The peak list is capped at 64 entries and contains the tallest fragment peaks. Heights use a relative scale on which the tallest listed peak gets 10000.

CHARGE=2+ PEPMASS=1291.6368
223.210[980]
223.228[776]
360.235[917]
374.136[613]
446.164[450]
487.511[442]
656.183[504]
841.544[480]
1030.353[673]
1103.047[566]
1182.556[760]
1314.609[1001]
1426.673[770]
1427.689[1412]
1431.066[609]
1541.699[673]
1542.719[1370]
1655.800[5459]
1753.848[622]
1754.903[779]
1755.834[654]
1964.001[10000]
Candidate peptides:
1. GVEFDAPLVLDLMEGC(cam)YLAEKGR (confidence 0.90)
Mods: carbamidomethylation on C16 | Matched intensity: 45% | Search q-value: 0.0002 | From protein: tRNA-splicing endonuclease (endA2, A0A060HD49) | Location: 45-67 | Taxon: Nitrososphaera viennensis | Measured neutral mass: 2581.259 Da
Peak labels:
  360.235 y3
  1182.556 y10
  1426.673 y12
  1541.699 y13
  1753.848 y15
  1964.001 y17

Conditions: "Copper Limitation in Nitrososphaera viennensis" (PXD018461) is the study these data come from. Organism of origin: Nitrososphaera viennensis EN76. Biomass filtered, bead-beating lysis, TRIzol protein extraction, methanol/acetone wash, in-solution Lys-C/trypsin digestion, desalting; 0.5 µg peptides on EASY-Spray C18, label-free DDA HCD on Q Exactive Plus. The peptides result from digestion with trypsin. What were the spectra measured on? Q Exactive Plus. Processing: isotope clusters collapsed and converted to charge 1; other peaks left as measured.